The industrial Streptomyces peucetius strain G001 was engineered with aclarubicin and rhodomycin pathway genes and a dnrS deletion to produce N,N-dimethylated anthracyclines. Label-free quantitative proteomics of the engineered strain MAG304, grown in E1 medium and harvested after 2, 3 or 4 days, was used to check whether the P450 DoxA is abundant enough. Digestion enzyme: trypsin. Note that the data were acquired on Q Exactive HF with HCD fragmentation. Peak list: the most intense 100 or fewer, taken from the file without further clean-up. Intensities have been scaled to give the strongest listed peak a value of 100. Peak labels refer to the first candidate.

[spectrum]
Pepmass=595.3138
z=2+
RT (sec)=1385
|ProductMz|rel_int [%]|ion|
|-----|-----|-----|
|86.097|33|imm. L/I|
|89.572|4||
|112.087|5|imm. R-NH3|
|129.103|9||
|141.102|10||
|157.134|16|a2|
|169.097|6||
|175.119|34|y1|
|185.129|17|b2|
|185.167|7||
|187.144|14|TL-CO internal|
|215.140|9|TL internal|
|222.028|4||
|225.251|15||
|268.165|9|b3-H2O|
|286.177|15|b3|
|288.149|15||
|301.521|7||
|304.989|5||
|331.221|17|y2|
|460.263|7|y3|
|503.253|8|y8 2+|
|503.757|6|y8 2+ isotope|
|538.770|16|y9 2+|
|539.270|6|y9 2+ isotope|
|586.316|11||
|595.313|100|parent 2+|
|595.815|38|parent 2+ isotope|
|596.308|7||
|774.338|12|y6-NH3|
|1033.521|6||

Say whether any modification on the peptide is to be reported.
None to report.

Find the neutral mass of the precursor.
1188.613 Da = 2 × (m/z − 1.00728).

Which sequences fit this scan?
LATLTDDERR
Confidence: near certain

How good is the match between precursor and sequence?
m/z (calc) = 595.3122; error = +2.7 ppm.